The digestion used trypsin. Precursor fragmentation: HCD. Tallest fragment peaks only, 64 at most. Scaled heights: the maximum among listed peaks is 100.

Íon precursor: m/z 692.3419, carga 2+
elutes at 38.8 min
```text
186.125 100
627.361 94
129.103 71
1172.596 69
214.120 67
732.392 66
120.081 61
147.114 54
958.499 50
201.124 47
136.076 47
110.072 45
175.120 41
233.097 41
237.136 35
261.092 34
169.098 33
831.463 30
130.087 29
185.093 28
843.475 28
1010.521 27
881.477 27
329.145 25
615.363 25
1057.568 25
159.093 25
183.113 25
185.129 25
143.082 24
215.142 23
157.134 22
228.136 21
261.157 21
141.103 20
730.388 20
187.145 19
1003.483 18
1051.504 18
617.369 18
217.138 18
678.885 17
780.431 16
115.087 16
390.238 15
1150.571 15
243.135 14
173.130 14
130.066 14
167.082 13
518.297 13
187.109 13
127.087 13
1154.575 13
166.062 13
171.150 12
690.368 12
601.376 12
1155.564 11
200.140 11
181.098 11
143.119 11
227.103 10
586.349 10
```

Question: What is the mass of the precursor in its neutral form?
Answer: 1382.669 Da, from (m/z − 1.00728) × 2.

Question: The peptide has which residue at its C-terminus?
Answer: Lysine, K.

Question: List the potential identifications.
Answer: EMIETYVQTAAK
Confidence: 0.99

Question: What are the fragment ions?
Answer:
y1-18: 129.103
y1-17: 130.087
imm Y: 136.076
y1: 147.114
y2-18: 200.140
y2-17: 201.124
a2: 233.097
b2: 261.092
y4: 390.238
y5: 518.297
y6: 617.369
y7: 780.431
y8: 881.477
y9: 1010.521

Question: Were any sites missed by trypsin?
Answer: There are none.

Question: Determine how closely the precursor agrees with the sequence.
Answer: Calculated m/z 692.3449 implies an error of -4.3 ppm.